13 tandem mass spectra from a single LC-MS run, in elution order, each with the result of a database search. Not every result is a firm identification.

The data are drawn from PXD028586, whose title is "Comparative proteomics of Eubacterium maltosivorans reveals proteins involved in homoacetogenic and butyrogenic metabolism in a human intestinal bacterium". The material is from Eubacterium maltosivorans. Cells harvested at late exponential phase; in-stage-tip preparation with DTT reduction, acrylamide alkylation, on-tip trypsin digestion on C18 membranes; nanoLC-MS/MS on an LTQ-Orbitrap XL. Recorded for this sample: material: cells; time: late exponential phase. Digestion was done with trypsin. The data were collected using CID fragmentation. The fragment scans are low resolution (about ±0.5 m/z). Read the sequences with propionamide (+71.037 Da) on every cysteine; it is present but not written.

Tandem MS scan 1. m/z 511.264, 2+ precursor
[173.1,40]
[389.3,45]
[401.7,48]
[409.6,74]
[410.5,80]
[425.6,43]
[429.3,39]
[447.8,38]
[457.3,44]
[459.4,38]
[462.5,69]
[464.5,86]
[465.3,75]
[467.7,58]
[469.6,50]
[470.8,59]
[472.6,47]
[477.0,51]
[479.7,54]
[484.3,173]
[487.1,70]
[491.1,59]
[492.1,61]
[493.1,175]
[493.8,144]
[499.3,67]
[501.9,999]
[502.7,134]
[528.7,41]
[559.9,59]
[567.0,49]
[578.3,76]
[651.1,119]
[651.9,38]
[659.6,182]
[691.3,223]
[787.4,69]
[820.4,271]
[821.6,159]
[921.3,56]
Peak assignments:
  578.3 y5
  691.3 y6
  820.4 y7
  410.5 y7++
  787.4 b7
  173.1 a2
  501.9 p-H2O++
Peptide: VTELSEQSK isolated at M+1
Match probability: 99%
Alternative assignments: none

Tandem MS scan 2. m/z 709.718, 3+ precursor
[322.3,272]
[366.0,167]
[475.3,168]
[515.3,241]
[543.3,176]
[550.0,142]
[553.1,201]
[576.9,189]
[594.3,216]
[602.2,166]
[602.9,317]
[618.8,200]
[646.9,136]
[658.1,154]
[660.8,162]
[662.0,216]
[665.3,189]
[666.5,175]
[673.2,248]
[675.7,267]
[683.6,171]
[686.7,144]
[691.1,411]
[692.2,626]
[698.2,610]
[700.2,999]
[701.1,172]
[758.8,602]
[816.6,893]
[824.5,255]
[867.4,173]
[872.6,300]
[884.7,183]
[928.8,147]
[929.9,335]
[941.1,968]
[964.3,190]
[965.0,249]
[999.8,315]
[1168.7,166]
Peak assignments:
  602.2 y5
  673.2 y6
  758.8 y16++
  872.6 y18++
  928.8 y19++
  965.0 y20++
  999.8 y21++
  698.2 b7
  692.2 b15++
  366.0 b4-H2O
  594.3 b6-NH3
Peptide: KAAILNSAN(deam)AAAANTAAKPETK
Match probability: 60%
Alternative assignments: KAAILN(deam)SANAAAANTAAKPETK, 30%; KAAILNSANAAAAN(deam)TAAKPETK, 5%
The site of the modification is ambiguous.

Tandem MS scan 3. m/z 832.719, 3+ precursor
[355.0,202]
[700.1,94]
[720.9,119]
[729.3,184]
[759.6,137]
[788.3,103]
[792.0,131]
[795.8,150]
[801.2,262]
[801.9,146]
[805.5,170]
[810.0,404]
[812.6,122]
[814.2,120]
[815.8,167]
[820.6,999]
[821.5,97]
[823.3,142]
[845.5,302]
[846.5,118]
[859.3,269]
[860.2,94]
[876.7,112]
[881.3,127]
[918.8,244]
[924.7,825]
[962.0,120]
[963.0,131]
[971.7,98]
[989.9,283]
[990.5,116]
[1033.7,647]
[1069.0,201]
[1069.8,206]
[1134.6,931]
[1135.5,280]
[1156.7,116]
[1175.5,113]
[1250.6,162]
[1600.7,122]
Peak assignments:
  1250.6 y11
  810.0 y15++
  845.5 y16++
  881.3 y17++
  924.7 y18++
  989.9 y19++
  1033.7 y20++
  1069.0 y21++
  1134.6 y22++
  1600.7 y15-H2O
  788.3 b8-H2O
  859.3 b9-H2O
  860.2 b9-H2O iso1
Peptide: QVMASMSAAPAEAPSCACGDKVTK isolated at M+1
Match probability: 90%
Alternative assignments: none

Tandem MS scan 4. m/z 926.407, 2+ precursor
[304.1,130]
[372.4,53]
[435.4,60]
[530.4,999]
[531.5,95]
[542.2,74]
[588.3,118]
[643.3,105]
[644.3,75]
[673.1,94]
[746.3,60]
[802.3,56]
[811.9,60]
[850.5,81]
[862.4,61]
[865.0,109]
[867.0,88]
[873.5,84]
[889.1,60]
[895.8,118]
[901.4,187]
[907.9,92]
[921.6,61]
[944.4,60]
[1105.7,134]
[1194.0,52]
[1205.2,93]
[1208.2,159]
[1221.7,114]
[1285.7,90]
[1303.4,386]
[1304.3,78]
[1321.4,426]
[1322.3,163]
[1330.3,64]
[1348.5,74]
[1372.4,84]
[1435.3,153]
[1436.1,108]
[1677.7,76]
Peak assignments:
  304.1 y2
  530.4 y4
  643.3 y5
  873.5 y7
  1105.7 y9
  1348.5 y11
  746.3 b8
  1321.4 b13
  1303.4 b13-H2O
  531.5 y4 iso1
  1304.3 b13-H2O iso1
  1322.3 b13 iso1
Peptide: SVSAASQDTMDDLPEER isolated at M+1
Match probability: 90%
Alternative assignments: none

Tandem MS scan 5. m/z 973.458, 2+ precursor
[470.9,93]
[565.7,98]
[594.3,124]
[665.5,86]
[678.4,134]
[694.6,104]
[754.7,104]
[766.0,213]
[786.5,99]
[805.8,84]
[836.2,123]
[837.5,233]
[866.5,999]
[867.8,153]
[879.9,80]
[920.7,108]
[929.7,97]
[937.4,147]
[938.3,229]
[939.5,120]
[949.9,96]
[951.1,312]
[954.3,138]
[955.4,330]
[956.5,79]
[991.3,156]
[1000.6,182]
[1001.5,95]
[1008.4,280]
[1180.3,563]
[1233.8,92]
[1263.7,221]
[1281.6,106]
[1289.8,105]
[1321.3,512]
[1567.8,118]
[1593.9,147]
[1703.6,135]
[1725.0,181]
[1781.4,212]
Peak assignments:
  594.3 y6
  766.0 y8
  879.9 y9
  1008.4 y10
  1321.3 y13
  866.5 y17++
  938.3 b9
  1180.3 b11
  991.3 y10-NH3
  939.5 b9 iso1
Peptide: LTPEAIAEIQNN(deam)GDGSMGK
Match probability: 65%
Alternative assignments: LTPEAIAEIQN(deam)NGDGSMGK, 5%
The site of the modification is ambiguous.

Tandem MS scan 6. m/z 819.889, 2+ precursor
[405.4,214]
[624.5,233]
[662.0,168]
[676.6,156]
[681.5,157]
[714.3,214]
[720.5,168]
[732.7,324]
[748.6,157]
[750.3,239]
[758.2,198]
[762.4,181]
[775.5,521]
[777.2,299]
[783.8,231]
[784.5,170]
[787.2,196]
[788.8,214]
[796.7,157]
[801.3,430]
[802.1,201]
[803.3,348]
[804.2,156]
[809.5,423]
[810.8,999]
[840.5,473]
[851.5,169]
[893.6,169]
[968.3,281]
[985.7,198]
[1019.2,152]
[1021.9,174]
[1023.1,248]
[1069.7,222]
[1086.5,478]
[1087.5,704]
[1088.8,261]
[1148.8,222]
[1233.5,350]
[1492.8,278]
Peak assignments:
  624.5 y5
  840.5 y7
  1086.5 y9
  1233.5 y10
  732.7 y12++
  405.4 b4
  681.5 b6-H2O
  810.8 p-H2O++
Peptide: SSETFFVTDFSKDK isolated at M+1
Match probability: 85%
Alternative assignments: none

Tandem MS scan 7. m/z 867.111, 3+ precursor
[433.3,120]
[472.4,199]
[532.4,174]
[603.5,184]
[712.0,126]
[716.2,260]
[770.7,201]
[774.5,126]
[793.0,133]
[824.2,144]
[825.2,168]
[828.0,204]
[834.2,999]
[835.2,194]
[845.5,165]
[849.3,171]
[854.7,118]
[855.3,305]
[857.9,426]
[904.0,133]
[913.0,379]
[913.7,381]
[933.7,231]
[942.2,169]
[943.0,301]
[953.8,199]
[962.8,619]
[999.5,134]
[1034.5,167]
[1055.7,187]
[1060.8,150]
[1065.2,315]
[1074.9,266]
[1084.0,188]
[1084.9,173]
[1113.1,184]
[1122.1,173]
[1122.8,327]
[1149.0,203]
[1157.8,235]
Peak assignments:
  433.3 y3
  532.4 y4
  603.5 y5
  1060.8 y10
  834.2 y16++
  913.0 y18++
  962.8 y19++
  1122.1 y22++
  1157.8 y23++
  472.4 b5
  770.7 b16++
  943.0 b20++
  1034.5 b22++
  825.2 y16-H2O++
  845.5 b9-NH3
  712.0 b15-H2O++
  933.7 b10 or b20-H2O++
  1149.0 b24++ or y23-H2O++
Peptide: VGEAN(deam)GFVSAPVHSSVSGTVIAVEER
Match probability: 55%
Alternative assignments: none

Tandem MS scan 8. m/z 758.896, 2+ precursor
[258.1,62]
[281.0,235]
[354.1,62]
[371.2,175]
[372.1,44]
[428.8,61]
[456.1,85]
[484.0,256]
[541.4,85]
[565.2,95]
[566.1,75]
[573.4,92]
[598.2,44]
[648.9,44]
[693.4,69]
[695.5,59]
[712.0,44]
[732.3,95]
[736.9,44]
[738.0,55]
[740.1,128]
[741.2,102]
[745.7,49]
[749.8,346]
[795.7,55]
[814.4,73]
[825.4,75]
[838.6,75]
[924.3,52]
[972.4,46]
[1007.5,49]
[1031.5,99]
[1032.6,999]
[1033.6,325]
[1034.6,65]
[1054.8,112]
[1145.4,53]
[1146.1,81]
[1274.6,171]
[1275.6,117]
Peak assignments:
  565.2 y4
  1032.6 y9
  573.4 y10++
  1274.6 y11
  371.2 b3
  484.0 b4
  838.6 b8
  732.3 y6-NH3
  354.1 b3-NH3
  749.8 p-H2O++
  372.1 b3 iso1
  1033.6 y9 iso1
  1275.6 y11 iso1
Peptide: IQELPADALNFER isolated at M+1
Match probability: 99%
Alternative assignments: none

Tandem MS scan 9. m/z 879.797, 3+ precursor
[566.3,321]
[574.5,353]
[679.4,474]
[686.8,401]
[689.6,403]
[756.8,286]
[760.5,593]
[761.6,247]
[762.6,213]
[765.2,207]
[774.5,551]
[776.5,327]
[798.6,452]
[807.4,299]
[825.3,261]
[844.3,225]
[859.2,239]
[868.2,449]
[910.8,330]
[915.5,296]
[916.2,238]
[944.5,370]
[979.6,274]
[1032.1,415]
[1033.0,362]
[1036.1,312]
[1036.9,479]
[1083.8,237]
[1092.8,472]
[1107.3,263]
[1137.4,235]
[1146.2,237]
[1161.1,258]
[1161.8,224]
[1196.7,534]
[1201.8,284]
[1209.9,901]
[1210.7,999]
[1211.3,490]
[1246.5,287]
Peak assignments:
  574.5 y5
  689.6 y6
  760.5 y7
  944.5 y9
  776.5 y15++
  915.5 y17++
  979.6 y18++
  1036.1 y19++
  1092.8 y20++
  1161.1 y21++
  774.5 y21+++
  1196.7 y22++
  566.3 b5
  679.4 b6
  807.4 b7
  686.8 b12++
  765.2 b14++
  1032.1 b19++
  1083.8 y20-H2O++
  761.6 y7 iso1
Peptide: MLAHLLKYDSAQGTYALADKVEAK isolated at M+1
Match probability: 99%
Alternative assignments: none

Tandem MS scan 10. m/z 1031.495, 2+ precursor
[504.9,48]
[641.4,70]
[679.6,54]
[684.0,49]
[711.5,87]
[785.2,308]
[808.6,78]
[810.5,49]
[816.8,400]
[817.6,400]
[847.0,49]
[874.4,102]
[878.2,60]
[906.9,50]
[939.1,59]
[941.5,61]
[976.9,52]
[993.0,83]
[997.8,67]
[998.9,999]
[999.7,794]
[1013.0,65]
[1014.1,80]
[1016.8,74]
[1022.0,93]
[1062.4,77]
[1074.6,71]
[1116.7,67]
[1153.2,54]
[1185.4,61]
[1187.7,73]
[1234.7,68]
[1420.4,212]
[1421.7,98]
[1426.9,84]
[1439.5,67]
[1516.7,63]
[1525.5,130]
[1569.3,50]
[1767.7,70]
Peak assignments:
  1234.7 y10
  1420.4 y12
  816.8 y14++
  874.4 y15++
  939.1 y16++
  641.4 b6
  1185.4 b11
  1426.9 b13
  1525.5 b14
  1767.7 b16
  1022.0 p-H2O++
Peptide: ALEDPDGEWGDKIVELM(ox)K isolated at M+1
Match probability: 99%
Alternative assignments: none

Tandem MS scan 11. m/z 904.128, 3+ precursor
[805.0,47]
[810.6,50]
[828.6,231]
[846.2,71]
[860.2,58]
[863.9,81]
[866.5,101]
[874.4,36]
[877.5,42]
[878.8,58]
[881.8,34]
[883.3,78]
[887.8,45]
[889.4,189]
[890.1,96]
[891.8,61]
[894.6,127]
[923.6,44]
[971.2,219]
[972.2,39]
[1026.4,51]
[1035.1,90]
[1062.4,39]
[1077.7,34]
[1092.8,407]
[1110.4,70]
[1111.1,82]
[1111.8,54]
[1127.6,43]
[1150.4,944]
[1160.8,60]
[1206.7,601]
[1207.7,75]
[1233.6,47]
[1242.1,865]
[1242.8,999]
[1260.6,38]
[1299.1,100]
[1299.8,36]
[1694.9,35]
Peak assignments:
  810.6 y14++
  846.2 y15++
  889.4 y16++
  971.2 y17++
  1035.1 y18++
  1092.8 y19++
  1150.4 y20++
  1206.7 y21++
  1242.1 y22++
  828.6 y22+++
  1299.1 y23++
  866.5 y23+++
Peptide: ILALDDQYSAMSDEELKNQTALLK isolated at M+1
Match probability: 90%
Alternative assignments: none

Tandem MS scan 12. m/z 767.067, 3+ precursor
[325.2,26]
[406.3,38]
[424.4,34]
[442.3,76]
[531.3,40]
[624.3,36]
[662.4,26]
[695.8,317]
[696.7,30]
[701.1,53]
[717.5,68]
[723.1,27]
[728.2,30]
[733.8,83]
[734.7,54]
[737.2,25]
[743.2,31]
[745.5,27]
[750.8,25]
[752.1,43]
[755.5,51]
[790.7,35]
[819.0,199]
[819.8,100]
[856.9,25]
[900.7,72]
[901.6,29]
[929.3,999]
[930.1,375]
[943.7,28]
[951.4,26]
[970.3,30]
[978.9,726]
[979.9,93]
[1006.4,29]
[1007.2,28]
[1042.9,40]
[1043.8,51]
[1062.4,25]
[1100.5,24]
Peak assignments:
  819.0 y14++
  900.7 y15++
  929.3 y16++
  978.9 y17++
  695.8 y18+++
  442.3 b4
  662.4 b6
  856.9 b15++
  325.2 b3-H2O
  733.8 y19+++ or b13-H2O++
Peptide: VDKVGYGFGEREFEVLNALR isolated at M+1
Match probability: 70%
Alternative assignments: VDKVGYGFGEREFEVLN(deam)ALR, 25%
A deamidated peptide is hard to tell from a heavier isotope of the unmodified one.

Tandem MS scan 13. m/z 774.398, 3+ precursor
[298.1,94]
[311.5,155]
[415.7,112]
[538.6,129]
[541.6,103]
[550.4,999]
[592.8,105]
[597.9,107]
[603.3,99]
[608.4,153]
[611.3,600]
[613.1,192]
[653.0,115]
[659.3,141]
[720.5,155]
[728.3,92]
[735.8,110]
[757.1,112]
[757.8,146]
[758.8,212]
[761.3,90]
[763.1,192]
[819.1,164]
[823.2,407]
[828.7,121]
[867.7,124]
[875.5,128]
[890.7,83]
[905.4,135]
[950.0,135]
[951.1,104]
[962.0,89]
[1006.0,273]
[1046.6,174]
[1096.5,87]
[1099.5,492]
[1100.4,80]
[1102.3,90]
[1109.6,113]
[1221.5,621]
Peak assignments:
  1099.5 y9
  550.4 y9++
  1221.5 b10
  611.3 b10++
  823.2 b13++
  1006.0 b17++
  1100.4 y9 iso1
Peptide: AMQFIEKEMIPYYPLGVYK isolated at M+1
Match probability: 60%
Alternative assignments: none